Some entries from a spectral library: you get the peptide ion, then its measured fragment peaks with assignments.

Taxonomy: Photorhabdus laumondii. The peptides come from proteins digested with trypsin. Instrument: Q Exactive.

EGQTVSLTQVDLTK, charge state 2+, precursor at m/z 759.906
110.072 4
129.066 7
129.103 9 y1-18
130.087 4 y1-17
147.113 9 y1
169.061 9 b2-18
173.129 7 internal TV-28
175.119 5
185.093 4
186.088 17 internal GQ
199.181 21
201.124 8 internal TV
204.098 5
212.103 7 internal QT-18
213.088 4
227.176 7
230.114 8 internal QT
244.093 7
248.161 10 y2
269.124 10
287.135 5 a3
297.120 28 b3-18
312.155 5
315.130 18 b3
343.161 10 internal QVD
361.245 10 y3
363.131 4
369.177 7
370.173 5
380.157 35
381.150 6
398.167 35 b4-18
416.177 12 b4
430.231 4 internal SLTQ
444.208 4 internal TQVD
451.231 8
452.215 7
469.241 6
470.224 4
476.272 20 y4
479.225 10
497.236 16 b5-18
529.299 5
557.292 4
566.256 5
575.342 12 y5
584.268 4 b6-18
644.324 5
657.863 4 y12-18^2+
686.378 4 y6-17
697.891 6
703.400 9 y6
747.426 11
804.447 34 y7
917.531 21 y8
962.523 5
986.554 5 y9-18
999.557 6
1004.563 100 y9
1049.555 8
1090.578 6
1103.632 26 y10
1204.679 24 y11
1292.643 10
Chance of being right: 99%

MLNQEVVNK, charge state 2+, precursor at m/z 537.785
84.081 5 Imm-K-17
86.097 33 Imm-L/I
87.056 5 Imm-N
101.072 1 Imm-Q
104.053 43 Imm-M
110.072 4
129.103 12 y1-18
130.087 5 y1-17
132.077 4
141.102 1
147.113 11 y1
157.134 5
172.116 24
185.128 8
199.181 7
217.137 100 a2
226.082 4
226.118 4
227.175 4
228.134 4 internal LN
243.109 11 internal NQ
244.130 4 y2-17
245.132 20 b2
258.108 1 internal QE
261.156 22 y2
298.212 3
355.125 1
357.177 3 internal QEV
359.176 3 b3
360.224 16 y3
372.151 11 internal NQE
376.201 2
389.182 9
398.203 3
398.697 3
436.182 1
454.192 5
459.293 9 y4
461.251 2
471.220 10 internal NQEV
553.260 2
570.288 5
576.272 3
584.302 1
588.338 11 y5
599.250 1 b5-17
616.277 1 b5
680.303 3
698.381 1 y6-18
699.375 5 y6-17
705.315 4
713.362 2
715.347 1 b6
716.391 9 y6
776.355 8
784.401 1
813.413 9 y7-17
830.438 42 y7
841.410 3
848.389 3
889.432 6
926.484 3
943.521 8 y8
954.486 2
Chance of being right: 99%

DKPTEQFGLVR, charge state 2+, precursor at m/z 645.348
129.100 61
136.073 21
171.110 5 internal GL
173.126 18
175.116 13
181.097 4 internal PT-18
184.105 8
186.085 3
198.124 5
199.105 10 internal PT
201.120 11
204.131 5
209.093 16
219.113 15
226.119 41 b2-18
227.100 5
244.130 15 b2
259.093 4
267.117 9
269.113 10
280.165 3
295.112 3
297.109 4
310.140 4
317.218 5
330.163 3
359.179 3
377.195 4
444.293 9 y4
446.260 4
456.212 4 internal PTEQ
514.781 4 y9-18^2+
515.283 4 y9-18^2+ isotope
523.786 76 y9^2+
587.835 9 y10^2+
591.363 11 y5
602.330 4
603.338 6
604.333 6
632.361 5
636.347 8 p-18^2+
636.841 9 p-18^2+ isotope
719.421 14 y6
734.364 4
735.379 6
736.373 7
752.365 3
755.380 4
760.420 8
806.400 4
807.405 5
831.459 8
848.465 19 y7
921.453 7
923.453 5
949.512 22 y8
959.496 4
960.498 5
991.488 6
992.486 14
1028.553 3 y9-18
1029.541 3 y9-17
1046.565 100 y9
1089.550 4
Chance of being right: 99%

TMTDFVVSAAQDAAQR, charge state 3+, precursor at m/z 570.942
120.081 41 Imm-F
129.103 8
131.082 11 internal SA-28
136.076 10
157.097 50
159.077 19 internal SA
169.097 18 internal VS-18
175.119 38 y1
187.108 9 internal VS
200.103 19 internal AQ
205.101 52 a2
217.082 10 internal TD
219.149 10 internal FV-28
221.129 97
233.096 28 b2
242.150 7
247.143 10 internal FV
249.124 62
286.151 8 y2-17
303.178 13 y2
315.130 7 internal AQD
335.668 16 y6-18^2+
350.176 7
362.171 9 internal DFV
364.150 28 internal TDF
374.215 29 y3
375.198 12
432.203 19
444.293 12
445.252 69 y4
449.164 9
463.219 15 internal TDFV
490.226 23
559.322 9
560.280 100 y5
568.244 8 a5
578.228 17 b5-18
589.295 31
596.237 22 b5
609.215 9
671.312 24 y6-17
677.296 26 b6-18
683.353 11
685.353 30
688.338 89 y6
695.308 36 b6
700.327 10
706.389 19
717.353 39
736.401 7
742.349 12 y7-17
759.375 74 y7
784.421 43
793.420 72
813.387 7 y8-17
830.424 57
831.414 11
863.397 10 b8-18
883.490 35
892.489 65
900.422 8 y9-17
917.444 79 y9
929.505 8
1016.512 26 y10
Chance of being right: 99%

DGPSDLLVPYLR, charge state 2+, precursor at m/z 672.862
110.072 4
115.087 3
120.081 14
129.103 5
136.076 3 Imm-Y
147.113 3
155.082 3 internal GP
157.097 6 internal PS-28
167.082 3 internal PS-18
173.129 3
175.119 17 y1
185.092 5 internal PS
185.165 3 internal LV-28
201.124 4 internal DL-28
213.160 3 internal LV
224.103 7
228.134 4
229.118 3 internal DL
242.114 4 a3
270.108 5 b3
282.108 5 internal PSD-18
288.203 3 y2
300.120 16 internal PSD
301.127 3 internal PSD isotope
311.135 5
321.120 5
339.130 8 b4-18
342.204 3 internal DLL
357.140 9 b4
385.212 4
413.203 6 internal PSDL
436.147 10
452.217 3
454.157 16 b5-18
470.225 4
472.167 9 b5
522.222 3
526.287 5 internal PSDLL
531.293 9 y4-17
539.246 3
540.232 5
548.320 100 y4
549.232 4
567.241 7 b6-18
585.253 9 b6
585.374 3
586.838 5 y10^2+
625.359 3 internal PSDLLV
647.388 53 y5
680.324 4 b7-18
689.347 6
698.335 8 b7
760.473 63 y6
769.335 3
787.357 4
788.391 3
797.404 3 b8
873.558 30 y7
900.445 7
901.920 3
988.584 22 y8
999.511 4
1000.518 4
1075.617 18 y9
Chance of being right: 99%